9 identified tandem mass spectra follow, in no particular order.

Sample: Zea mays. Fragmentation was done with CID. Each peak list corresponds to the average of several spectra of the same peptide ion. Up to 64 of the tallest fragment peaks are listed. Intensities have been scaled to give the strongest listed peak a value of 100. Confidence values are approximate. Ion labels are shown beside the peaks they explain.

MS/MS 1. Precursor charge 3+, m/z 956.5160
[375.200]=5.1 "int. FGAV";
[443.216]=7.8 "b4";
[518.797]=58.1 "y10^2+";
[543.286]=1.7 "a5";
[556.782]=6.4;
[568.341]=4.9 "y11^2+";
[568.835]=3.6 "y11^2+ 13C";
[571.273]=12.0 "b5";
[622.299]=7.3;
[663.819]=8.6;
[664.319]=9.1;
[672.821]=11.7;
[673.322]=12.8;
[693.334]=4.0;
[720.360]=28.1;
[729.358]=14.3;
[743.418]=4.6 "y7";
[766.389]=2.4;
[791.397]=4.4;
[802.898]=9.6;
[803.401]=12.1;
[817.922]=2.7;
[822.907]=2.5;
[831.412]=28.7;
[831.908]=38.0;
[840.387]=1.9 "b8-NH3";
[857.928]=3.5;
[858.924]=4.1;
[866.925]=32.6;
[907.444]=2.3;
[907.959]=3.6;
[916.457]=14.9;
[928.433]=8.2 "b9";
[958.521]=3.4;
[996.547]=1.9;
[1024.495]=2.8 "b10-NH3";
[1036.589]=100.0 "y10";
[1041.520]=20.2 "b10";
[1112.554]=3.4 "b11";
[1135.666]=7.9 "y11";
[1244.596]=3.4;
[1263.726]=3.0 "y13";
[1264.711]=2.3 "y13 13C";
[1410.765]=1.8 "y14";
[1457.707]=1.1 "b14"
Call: NSQLQGTQAIAMTLFGAVPPVPSDILAK (90%)
Calculated mass: 2866.5263 Da; Explained intensity: 48%

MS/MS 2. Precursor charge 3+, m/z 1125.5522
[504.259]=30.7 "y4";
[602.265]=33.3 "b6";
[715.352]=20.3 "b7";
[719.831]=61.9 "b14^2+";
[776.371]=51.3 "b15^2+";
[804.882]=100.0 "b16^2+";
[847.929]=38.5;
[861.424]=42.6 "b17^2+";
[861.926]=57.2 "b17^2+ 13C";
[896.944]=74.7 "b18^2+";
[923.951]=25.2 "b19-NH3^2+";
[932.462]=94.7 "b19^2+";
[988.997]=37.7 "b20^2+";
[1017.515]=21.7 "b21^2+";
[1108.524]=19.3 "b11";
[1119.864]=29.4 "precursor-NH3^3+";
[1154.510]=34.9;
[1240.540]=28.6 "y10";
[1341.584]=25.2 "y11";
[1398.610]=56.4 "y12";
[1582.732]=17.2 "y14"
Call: NTSAEVIQHGAC[Carbamidomethyl]LGLGLAALGTSDEEIYEDIK (90%)
Calculated mass: 3373.6348 Da; Explained intensity: 92%

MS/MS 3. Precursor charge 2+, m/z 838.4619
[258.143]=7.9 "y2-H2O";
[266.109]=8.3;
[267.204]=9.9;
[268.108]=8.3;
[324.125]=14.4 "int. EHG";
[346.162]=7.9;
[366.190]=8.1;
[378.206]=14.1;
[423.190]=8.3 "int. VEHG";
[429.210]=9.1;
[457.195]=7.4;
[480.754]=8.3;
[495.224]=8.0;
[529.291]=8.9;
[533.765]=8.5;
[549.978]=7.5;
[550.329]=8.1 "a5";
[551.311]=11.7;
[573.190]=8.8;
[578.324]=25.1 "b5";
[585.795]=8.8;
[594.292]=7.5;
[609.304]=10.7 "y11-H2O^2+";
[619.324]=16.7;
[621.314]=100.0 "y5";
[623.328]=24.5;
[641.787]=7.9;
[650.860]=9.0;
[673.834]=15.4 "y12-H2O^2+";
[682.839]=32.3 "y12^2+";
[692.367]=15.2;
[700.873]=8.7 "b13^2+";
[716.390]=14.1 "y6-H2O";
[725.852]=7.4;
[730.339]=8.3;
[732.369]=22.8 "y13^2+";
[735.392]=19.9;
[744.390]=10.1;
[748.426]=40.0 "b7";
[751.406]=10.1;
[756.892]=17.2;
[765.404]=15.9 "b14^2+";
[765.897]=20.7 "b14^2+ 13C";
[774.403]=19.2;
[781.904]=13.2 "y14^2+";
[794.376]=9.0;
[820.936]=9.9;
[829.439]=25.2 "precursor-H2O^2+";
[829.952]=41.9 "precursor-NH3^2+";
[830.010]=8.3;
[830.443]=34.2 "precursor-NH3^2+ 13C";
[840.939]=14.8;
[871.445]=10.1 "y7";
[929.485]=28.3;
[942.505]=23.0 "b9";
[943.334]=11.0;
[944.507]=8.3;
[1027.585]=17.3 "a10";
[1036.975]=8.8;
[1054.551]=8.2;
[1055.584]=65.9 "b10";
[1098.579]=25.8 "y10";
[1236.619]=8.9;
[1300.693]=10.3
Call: LVVEHGLGHLPFTEK (99%)
Calculated mass: 1674.9093 Da; Explained intensity: 58%

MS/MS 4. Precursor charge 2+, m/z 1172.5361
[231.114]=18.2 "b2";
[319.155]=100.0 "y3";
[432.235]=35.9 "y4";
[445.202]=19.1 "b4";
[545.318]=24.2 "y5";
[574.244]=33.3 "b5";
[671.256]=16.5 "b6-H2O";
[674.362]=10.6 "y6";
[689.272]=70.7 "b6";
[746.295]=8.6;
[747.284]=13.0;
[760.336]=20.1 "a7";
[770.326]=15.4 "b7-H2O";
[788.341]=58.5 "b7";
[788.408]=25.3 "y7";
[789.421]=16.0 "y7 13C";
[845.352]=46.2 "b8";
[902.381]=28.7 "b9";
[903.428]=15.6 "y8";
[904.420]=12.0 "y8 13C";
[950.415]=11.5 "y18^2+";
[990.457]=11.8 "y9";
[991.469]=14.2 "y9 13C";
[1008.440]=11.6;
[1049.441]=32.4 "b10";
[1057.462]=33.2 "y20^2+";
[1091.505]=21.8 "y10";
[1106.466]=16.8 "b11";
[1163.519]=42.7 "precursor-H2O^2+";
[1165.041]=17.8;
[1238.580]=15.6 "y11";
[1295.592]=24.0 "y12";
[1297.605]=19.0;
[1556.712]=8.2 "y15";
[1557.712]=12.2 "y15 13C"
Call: MVVDEDVGGFGFTSDNELIN[Deamidated]GK (99%)
Calculated mass: 2343.0577 Da; Explained intensity: 92%

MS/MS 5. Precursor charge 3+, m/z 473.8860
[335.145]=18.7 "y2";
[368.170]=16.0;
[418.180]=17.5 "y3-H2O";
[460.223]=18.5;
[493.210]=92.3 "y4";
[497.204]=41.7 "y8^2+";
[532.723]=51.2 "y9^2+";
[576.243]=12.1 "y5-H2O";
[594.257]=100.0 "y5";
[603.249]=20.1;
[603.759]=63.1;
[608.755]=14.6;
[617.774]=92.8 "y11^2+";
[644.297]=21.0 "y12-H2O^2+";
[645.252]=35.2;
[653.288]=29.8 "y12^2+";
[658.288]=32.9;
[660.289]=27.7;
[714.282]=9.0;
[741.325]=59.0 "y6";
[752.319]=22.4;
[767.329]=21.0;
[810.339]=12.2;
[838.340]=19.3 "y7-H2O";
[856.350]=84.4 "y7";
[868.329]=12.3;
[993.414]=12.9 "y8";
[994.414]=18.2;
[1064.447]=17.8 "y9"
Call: NAGIAHDFTGTC[Carbamidomethyl]R (99%)
Calculated mass: 1418.6361 Da; Explained intensity: 67%

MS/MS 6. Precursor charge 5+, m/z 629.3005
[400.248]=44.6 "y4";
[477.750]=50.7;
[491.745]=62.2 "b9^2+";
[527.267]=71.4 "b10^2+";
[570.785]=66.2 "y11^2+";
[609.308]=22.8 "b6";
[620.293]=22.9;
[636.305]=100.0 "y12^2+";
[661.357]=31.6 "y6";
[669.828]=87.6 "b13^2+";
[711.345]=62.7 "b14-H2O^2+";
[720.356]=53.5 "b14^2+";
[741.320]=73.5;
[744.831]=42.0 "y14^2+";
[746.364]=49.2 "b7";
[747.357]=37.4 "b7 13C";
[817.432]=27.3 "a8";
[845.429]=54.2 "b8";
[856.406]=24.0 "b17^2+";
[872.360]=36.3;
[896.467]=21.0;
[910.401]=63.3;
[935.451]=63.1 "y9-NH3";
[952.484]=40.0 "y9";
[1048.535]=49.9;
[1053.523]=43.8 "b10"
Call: PGLHGFHVHALGDTTNGC[Carbamidomethyl]MSTGPHFNPVGK (90%)
Calculated mass: 3141.4661 Da; Explained intensity: 76%; Protein match: Superoxide dismutase [Cu-Zn] 2 (SODCC.1, P11428)

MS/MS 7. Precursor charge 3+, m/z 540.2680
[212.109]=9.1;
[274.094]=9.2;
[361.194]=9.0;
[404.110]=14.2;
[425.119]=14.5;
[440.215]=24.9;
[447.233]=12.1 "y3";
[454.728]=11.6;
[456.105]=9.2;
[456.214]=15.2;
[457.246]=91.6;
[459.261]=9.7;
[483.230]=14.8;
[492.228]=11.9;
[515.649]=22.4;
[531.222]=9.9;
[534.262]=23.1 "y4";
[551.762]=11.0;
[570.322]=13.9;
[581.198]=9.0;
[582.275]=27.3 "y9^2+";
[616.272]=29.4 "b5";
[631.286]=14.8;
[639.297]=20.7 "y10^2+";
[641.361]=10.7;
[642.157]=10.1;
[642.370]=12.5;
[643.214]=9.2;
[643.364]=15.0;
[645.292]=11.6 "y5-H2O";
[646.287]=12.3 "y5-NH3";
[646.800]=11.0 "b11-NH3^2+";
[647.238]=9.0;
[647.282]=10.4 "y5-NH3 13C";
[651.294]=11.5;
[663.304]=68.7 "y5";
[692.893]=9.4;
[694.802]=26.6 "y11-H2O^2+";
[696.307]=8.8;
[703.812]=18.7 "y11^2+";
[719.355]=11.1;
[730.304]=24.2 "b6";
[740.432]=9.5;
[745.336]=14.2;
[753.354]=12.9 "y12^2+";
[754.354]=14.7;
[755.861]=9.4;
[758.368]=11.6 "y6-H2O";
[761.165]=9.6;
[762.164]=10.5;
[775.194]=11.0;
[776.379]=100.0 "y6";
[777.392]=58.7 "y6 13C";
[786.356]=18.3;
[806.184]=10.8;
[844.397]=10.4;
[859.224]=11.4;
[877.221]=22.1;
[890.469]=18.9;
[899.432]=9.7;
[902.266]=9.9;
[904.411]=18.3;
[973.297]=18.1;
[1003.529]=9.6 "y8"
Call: LVENC[Carbamidomethyl]NILESHYK (99%)
Calculated mass: 1617.7821 Da; Explained intensity: 43%; Protein match: Pyruvate, phosphate dikinase 1, chloroplastic (PPDK1, P11155)

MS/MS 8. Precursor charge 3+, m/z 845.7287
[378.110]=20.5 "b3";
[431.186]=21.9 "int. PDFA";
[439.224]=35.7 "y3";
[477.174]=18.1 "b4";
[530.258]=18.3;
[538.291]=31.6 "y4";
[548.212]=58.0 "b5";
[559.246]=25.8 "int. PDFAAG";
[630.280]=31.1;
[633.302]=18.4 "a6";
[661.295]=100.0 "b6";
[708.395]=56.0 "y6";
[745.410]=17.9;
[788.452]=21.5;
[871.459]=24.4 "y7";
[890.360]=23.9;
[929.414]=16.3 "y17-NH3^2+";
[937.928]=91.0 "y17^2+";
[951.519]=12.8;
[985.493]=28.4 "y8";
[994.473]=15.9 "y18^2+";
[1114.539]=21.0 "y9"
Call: MDMVAIPDFAAGAMENYGLVTYR (90%)
Calculated mass: 2534.1644 Da; Explained intensity: 82%

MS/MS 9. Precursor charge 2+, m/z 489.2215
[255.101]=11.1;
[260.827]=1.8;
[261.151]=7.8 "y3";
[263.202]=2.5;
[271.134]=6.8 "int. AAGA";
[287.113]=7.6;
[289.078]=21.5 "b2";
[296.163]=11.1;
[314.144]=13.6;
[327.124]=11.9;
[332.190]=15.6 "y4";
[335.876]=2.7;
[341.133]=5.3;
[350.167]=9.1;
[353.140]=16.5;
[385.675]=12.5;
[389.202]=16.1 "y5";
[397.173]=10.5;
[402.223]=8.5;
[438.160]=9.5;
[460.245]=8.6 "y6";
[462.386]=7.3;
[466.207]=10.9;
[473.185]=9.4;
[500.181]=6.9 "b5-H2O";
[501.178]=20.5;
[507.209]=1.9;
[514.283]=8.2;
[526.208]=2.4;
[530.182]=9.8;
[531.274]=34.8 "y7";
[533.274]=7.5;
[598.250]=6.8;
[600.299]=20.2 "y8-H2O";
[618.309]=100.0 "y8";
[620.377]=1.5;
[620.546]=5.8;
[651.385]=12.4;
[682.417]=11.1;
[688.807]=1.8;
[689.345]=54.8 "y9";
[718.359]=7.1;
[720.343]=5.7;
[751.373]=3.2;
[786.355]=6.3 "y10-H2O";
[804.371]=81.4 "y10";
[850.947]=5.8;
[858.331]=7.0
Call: [Acetyl]-MDASAAGAGGK (99%)
Calculated mass: 976.4284 Da; Explained intensity: 58%